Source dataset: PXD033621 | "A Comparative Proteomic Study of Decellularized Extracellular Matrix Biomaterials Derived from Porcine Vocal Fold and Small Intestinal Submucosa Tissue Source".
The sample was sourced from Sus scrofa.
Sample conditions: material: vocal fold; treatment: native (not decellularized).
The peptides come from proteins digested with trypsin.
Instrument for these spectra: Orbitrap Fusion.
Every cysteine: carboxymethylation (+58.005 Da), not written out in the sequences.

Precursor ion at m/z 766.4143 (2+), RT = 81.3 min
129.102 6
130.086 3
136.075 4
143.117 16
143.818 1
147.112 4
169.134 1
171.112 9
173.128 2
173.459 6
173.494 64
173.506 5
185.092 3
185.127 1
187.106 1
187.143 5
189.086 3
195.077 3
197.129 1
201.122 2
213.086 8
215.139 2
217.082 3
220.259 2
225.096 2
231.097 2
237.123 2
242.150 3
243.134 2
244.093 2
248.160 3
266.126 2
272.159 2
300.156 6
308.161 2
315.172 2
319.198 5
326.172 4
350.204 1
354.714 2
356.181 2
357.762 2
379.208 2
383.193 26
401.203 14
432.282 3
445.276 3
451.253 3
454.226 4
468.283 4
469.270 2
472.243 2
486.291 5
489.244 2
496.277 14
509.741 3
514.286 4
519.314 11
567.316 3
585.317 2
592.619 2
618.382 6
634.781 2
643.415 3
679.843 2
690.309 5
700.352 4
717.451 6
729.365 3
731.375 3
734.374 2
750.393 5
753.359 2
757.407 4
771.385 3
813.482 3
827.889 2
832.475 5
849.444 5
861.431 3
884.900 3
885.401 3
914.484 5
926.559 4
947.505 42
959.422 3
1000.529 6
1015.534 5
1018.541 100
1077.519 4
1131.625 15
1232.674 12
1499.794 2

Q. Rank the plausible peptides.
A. GLETIAN[+0.9840]DVVSLATK
Chance of being right: 0.99

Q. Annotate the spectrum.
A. y1+ = 147.11, y2+ = 248.16, y3+ = 319.20, y4+ = 432.28, y5+ = 519.31, y6+ = 618.38, y7+ = 717.45, y8+ = 832.48, y9+ = 947.51, y10+ = 1018.54, y11+ = 1131.63, y12+ = 1232.67, b2+ = 171.11, b3+ = 300.16, b4+ = 401.20, b5+ = 514.29, b7+ = 700.35, y1-H2O+ = 129.10, y1-NH3+ = 130.09, y10-H2O+ = 1000.53, b4-H2O+ = 383.19, b5-H2O+ = 496.28, b6-H2O+ = 567.32, a2+ = 143.12, a3+ = 272.16, a5+ = 486.29, p-H2O++ = 757.41, int. SL-CO = 173.13, int. IA = 185.13, int. VS = 187.11, int. TI-CO = 187.14, int. TI-H2O = 197.13, int. SL = 201.12, int. ET-H2O = 213.09, int. TI = 215.14, int. ET = 231.10, int. LE = 243.13

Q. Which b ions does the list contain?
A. b2, b3, b4, b5 and b7.